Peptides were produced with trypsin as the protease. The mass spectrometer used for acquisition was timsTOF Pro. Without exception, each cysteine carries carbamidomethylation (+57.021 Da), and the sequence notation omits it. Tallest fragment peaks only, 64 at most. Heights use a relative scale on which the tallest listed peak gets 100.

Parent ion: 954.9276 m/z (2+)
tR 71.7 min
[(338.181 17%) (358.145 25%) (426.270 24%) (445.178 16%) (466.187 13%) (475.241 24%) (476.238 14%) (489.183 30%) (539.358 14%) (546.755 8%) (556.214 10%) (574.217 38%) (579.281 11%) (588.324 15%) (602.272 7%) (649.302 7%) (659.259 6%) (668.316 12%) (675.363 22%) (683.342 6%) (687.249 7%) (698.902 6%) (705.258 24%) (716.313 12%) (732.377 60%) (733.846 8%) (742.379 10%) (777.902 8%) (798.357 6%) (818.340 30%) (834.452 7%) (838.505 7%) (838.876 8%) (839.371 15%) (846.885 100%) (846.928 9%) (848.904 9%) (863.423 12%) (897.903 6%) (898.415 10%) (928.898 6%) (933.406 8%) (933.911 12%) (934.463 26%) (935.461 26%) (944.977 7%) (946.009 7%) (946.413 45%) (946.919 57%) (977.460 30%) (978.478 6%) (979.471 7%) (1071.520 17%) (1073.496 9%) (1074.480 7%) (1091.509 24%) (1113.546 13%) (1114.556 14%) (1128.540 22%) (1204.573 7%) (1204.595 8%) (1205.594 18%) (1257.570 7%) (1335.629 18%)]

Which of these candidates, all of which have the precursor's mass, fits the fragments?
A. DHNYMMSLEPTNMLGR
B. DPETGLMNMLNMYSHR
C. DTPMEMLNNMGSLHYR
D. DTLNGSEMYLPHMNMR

DTPMEMLNNMGSLHYR, choice C.

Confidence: 99%
Peak identities:
mz,ion
846.89,y14^2
732.38,y6
946.92,precursor-NH3^2+i
946.41,precursor-NH3^2
574.22,b5
977.46,y8
489.18,PMEM internal
818.34,b7
358.15,PME internal
1091.51,y9
475.24,y3
705.26,b6
675.36,y5
1335.63,y11
338.18,y2
445.18,b4
588.32,y4
716.31,PMEMLN internal
863.42,y7
668.32,y11^2
1073.50,y9-H2O
1204.60,y10
1074.48,y9-NH3
687.25,b6-H2O
798.36,y13^2